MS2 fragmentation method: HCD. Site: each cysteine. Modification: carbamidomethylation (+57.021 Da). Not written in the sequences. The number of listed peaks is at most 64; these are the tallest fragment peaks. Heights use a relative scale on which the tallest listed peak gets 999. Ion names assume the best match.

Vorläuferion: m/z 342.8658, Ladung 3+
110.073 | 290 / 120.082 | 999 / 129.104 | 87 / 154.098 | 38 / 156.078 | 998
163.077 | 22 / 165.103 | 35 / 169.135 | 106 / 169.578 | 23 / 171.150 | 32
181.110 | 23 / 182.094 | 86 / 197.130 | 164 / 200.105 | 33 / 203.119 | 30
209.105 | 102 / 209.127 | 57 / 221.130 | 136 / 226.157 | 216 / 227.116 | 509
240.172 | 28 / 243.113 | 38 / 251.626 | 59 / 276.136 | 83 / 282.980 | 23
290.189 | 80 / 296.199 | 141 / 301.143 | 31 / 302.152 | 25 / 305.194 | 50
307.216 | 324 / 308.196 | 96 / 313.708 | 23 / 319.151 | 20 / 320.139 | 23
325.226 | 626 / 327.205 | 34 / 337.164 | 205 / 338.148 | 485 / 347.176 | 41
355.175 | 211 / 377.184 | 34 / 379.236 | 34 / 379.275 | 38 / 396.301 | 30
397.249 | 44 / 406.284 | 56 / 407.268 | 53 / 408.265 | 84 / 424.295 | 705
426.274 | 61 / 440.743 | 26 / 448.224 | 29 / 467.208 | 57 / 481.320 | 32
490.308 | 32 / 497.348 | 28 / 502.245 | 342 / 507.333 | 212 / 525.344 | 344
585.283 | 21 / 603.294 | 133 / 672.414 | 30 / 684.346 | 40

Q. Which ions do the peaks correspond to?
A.
- 156.08: y1
- 227.12: y2
- 355.18: y3
- 502.25: y4
- 251.63: y4 2+
- 603.29: y5
- 302.15: y5 2+
- 226.16: b2
- 325.23: b3
- 424.30: b4
- 525.34: b5
- 672.41: b6
- 209.11: y2-H2O
- 337.16: y3-H2O
- 338.15: y3-NH3
- 169.58: y3-NH3 2+
- 243.11: y4-NH3 2+
- 585.28: y5-H2O
- 684.35: y6-H2O
- 440.74: y8-H2O 2+
- 209.13: b2-NH3
- 307.22: b3-H2O
- 308.20: b3-NH3
- 406.28: b4-H2O
- 407.27: b4-NH3
- 507.33: b5-H2O
- 396.30: a4
- 497.35: a5
- 169.14: internal PV-CO
- 197.13: internal PV
- 200.11: internal QA
- 276.14: internal FQ
- 296.20: internal PVV
- 347.18: internal FQA
- 377.18: internal TFQ
- 397.25: internal PVVT
- 448.22: internal TFQA
- 110.07: imm H
- 120.08: imm F

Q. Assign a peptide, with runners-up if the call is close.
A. KPVVTFQAH (99%)

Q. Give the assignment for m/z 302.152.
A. The peak at m/z 302.152 is assigned to y5 2+, which represents the last 5 residues (TFQAH), charge 2+.

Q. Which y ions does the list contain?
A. y1, y2, y3, y4 and y5.

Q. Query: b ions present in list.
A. b2, b3, b4, b5 and b6.

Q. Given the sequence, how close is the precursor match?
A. Calc. m/z 342.8625, error +9.5 ppm.